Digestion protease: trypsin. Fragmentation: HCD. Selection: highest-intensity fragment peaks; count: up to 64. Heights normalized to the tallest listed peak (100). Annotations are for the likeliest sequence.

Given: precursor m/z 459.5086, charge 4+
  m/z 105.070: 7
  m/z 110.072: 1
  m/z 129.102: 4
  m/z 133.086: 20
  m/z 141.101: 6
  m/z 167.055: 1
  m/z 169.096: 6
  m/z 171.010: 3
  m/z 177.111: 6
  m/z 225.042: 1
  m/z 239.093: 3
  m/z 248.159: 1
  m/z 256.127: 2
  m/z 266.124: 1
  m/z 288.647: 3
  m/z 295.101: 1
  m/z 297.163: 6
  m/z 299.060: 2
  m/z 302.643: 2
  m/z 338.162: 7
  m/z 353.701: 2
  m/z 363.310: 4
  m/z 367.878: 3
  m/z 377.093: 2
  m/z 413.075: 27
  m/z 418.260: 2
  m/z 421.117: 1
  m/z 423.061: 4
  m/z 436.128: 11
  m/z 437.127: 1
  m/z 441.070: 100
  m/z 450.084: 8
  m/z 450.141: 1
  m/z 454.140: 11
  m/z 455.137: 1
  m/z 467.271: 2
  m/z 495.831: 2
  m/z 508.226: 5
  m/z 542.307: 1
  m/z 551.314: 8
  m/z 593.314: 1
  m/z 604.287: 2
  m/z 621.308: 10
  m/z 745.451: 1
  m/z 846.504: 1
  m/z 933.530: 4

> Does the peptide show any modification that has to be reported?
None to report.

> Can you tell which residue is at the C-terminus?
Lysine, K.

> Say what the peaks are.
110.072 H immonium; 129.102 y1-H2O; 248.159 y2; 266.124 b3; 302.643 b6-NH3^2; 367.878 y12^3; 418.260 y4; 467.271 y10^2; 508.226 b5; 542.307 y12-H2O^2; 551.314 y12^2; 593.314 a6; 604.287 b6-NH3; 621.308 b6; 745.451 y8; 846.504 y9; 933.530 y10

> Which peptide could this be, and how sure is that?
1. GAHQNIIPASTGAAKAVTK | 99%

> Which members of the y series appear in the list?
y2, y4, y8, y9, y10 and y12.